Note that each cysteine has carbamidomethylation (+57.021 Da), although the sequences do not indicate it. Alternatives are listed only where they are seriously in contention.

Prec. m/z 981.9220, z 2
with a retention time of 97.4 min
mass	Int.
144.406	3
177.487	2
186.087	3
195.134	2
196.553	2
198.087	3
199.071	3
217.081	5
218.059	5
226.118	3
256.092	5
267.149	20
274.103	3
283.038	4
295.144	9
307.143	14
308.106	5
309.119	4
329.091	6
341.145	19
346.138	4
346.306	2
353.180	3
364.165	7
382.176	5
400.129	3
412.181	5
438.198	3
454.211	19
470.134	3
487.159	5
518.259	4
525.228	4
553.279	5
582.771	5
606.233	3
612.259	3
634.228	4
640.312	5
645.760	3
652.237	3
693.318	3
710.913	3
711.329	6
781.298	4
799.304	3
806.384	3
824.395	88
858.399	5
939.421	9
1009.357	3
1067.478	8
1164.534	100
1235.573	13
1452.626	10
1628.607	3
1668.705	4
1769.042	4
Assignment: FFSEGCAPGADPSSVFCK - secure
Error: +0.3 ppm | Matched intensity: 80% | Cleavages seen: 12 of 17 | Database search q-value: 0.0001 | Neutral mass: 1961.829 Da | Order taken from the database: G5-C6, G9-A10, P12-S13, C17-K18
Ion assignments: 307.14 -> y2 | 454.21 -> y3 | 553.28 -> y4 | 640.31 -> y5 | 824.40 -> y7 | 939.42 -> y8 | 1067.48 -> y10 | 1164.53 -> y11 | 582.77 -> y11^2 | 1235.57 -> y12 | 1452.63 -> y14 | 1668.71 -> y16 | 295.14 -> b2 | 382.18 -> b3 | 799.30 -> b7 | 806.38 -> y7-H2O | 364.17 -> b3-H2O | 781.30 -> b7-H2O | 267.15 -> a2 | 199.07 -> int(SE-H2O) | 217.08 -> int(SE) | 218.06 -> int(GC) | 226.12 -> int(APG) | 256.09 -> int(SEG-H2O) | 274.10 -> int(SEG) | 308.11 -> int(FC) | 341.15 -> int(PGAD) | 438.20 -> int(PGADP) | 518.26 -> int(PSSVF) | 525.23 -> int(PGADPS)

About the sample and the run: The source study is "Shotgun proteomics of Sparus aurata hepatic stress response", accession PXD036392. Sample from Sparus aurata. Sample details: material: liver; trial: net handling; time: 45 days. The sample was digested using trypsin. MS instrument: Q Exactive.